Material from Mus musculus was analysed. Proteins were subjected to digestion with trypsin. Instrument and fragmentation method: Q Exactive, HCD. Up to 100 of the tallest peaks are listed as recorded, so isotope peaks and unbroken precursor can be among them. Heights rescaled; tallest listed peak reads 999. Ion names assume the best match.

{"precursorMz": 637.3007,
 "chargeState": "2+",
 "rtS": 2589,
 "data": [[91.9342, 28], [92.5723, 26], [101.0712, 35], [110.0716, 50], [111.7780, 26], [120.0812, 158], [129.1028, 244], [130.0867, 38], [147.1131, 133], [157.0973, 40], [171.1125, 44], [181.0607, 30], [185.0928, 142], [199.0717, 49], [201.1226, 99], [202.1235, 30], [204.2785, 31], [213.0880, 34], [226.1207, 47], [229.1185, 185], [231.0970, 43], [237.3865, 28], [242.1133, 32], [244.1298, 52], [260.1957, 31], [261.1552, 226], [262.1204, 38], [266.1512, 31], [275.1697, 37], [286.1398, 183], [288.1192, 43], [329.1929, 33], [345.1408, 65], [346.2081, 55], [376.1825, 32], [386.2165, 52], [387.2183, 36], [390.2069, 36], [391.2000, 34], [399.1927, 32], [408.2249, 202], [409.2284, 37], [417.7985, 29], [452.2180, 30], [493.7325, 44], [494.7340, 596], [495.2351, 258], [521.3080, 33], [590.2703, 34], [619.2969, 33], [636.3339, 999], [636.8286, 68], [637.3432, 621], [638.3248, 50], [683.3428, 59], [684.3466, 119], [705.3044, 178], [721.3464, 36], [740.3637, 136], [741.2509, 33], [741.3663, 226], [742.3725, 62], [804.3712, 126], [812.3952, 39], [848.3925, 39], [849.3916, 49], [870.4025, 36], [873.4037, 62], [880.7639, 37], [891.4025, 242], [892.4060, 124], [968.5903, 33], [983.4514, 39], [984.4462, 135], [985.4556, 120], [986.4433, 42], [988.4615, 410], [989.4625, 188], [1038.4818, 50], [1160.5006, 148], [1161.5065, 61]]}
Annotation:
mz,ion
101.07,immonium Q
129.10,y1-H2O
130.09,y1-NH3
147.11,y1
171.11,b2
275.17,y2
286.14,b3
346.21,y3
452.22,b5-H2O
494.73,y9++
495.24,y9++ 13C
590.27,y5
705.30,y6
804.37,y7
873.40,y8-H2O
891.40,y8
892.41,y8 13C
988.46,y9
989.46,y9 13C
1160.50,y11
1161.51,y11 13C
Sequences that fit:
- IGDPSVDEDAQK: almost certain
Error: +2.7 ppm | Intensity explained: 38% | Backbone bonds with an ion: 10 of 11 | Species: Mus musculus | Measured neutral mass: 1272.587 Da | Stretches of unproven order: E8-D9